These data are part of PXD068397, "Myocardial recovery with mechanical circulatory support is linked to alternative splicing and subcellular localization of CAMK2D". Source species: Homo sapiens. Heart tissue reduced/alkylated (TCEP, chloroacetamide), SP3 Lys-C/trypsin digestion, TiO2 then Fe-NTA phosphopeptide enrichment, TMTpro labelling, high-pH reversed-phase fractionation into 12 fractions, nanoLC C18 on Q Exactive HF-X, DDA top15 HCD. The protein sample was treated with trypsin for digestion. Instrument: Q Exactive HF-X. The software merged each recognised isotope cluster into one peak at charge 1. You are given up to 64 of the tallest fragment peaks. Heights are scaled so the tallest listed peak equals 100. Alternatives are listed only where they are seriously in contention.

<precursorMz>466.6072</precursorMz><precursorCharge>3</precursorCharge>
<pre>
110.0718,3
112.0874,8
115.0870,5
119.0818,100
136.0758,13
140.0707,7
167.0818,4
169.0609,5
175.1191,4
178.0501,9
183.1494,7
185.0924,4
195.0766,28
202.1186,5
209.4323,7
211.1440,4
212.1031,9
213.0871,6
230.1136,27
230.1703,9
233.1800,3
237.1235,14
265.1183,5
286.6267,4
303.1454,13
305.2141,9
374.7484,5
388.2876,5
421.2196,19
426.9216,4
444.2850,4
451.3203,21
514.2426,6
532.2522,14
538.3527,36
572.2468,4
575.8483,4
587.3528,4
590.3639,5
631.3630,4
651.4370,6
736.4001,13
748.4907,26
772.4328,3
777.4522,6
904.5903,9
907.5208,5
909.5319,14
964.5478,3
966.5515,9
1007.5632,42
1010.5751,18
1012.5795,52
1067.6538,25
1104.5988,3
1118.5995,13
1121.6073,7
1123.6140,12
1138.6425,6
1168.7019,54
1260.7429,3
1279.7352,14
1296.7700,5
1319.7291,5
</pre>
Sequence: TQTYRPLSK[TMTpro] (0.99)
Modified residues: a TMTpro tag on K9 | Calculated monoisotopic mass: 1396.7999 Da | Share of listed intensity explained: 38% | Bond coverage: 8 of 8 | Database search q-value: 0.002 | Source protein: Sorbin and SH3 domain-containing protein 2 (SORBS2, O94875) | Observed mass: 1396.800 Da
Ion assignments:
<pre>
110.0718,3 = ?
112.0874,8 = immonium R-NH3
115.0870,5 = ?
119.0818,100 = ?
136.0758,13 = immonium Y
140.0707,7 = ?
167.0818,4 = ?
169.0609,5 = ?
175.1191,4 = ?
178.0501,9 = ?
183.1494,7 = ?
185.0924,4 = ?
195.0766,28 = ?
202.1186,5 = a2
209.4323,7 = ?
211.1440,4 = ?
212.1031,9 = b2-H2O
213.0871,6 = b2-NH3
230.1136,27 = b2
230.1703,9 = ?
233.1800,3 = ?
237.1235,14 = ?
265.1183,5 = ?
286.6267,4 = ?
303.1454,13 = ?
305.2141,9 = cleaved tag
374.7484,5 = y4²⁺
388.2876,5 = ?
421.2196,19 = int. TYR
426.9216,4 = ?
444.2850,4 = y5-NH3²⁺
451.3203,21 = y1
514.2426,6 = ?
532.2522,14 = ?
538.3527,36 = y2
572.2468,4 = ?
575.8483,4 = y7-H2O²⁺
587.3528,4 = ?
590.3639,5 = ?
631.3630,4 = ?
651.4370,6 = y3
736.4001,13 = ?
748.4907,26 = y4
772.4328,3 = ?
777.4522,6 = ?
904.5903,9 = y5
907.5208,5 = ?
909.5319,14 = ?
964.5478,3 = ?
966.5515,9 = ?
1007.5632,42 = ?
1010.5751,18 = ?
1012.5795,52 = ?
1067.6538,25 = y6
1104.5988,3 = ?
1118.5995,13 = ?
1121.6073,7 = ?
1123.6140,12 = ?
1138.6425,6 = ?
1168.7019,54 = y7
1260.7429,3 = ?
1279.7352,14 = y8-NH3
1296.7700,5 = y8
1319.7291,5 = ?
</pre>